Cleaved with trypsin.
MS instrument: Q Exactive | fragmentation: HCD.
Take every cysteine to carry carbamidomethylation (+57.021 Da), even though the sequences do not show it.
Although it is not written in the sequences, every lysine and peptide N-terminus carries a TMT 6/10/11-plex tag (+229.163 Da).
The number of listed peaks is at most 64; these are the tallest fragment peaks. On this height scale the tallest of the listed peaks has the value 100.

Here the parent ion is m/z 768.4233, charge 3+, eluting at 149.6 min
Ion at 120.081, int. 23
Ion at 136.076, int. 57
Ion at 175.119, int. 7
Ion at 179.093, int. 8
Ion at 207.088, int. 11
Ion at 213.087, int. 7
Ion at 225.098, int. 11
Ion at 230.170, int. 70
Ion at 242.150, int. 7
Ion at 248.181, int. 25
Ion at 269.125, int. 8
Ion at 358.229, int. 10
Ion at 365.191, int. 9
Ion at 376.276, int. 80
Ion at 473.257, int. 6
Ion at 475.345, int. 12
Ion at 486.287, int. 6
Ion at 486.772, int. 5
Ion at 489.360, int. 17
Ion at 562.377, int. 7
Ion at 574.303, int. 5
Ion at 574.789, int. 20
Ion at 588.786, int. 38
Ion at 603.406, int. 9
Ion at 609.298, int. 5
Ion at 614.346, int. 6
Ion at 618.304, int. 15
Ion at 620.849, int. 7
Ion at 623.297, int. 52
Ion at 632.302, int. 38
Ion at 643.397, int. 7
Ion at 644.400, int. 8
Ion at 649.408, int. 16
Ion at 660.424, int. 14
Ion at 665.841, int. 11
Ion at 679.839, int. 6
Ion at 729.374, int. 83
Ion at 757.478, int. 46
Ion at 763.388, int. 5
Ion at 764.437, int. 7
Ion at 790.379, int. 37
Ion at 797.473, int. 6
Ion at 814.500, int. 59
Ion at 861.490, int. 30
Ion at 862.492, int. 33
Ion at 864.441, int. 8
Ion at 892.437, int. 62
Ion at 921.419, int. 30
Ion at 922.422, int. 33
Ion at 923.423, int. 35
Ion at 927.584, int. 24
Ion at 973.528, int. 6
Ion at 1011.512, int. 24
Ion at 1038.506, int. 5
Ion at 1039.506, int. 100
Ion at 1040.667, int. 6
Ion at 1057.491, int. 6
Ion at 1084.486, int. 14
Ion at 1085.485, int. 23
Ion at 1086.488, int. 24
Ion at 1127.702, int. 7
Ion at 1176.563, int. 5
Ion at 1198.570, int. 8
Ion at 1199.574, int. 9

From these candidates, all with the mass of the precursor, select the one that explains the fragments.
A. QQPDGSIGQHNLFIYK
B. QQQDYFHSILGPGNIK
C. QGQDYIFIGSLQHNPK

QQQDYFHSILGPGNIK, option B. How many b and y ions does each candidate match? 4 for A, 19 for B and 3 for C.

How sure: 99%
Peaks accounted for:
120.081  imm F
136.076  imm Y
207.088  int. HS-H2O
225.098  int. HS
230.170  whole tag
269.125  int. PGN
358.229  b(1)
376.276  y(1)
486.287  b(2)
489.360  y(2)
588.786  b(7)²⁺
603.406  y(3)
614.346  b(3)
623.297  b(8)-H2O²⁺
632.302  b(8)²⁺
643.397  y(4)-NH3
660.424  y(4)
679.839  b(9)-H2O²⁺
729.374  b(4)
757.478  y(5)
797.473  y(6)-NH3
814.500  y(6)
864.441  a(5)
892.437  b(5)
927.584  y(7)
973.528  y(15)²⁺
1011.512  a(6)
1039.506  b(6)
1040.667  y(8)
1127.702  y(9)
1176.563  b(7)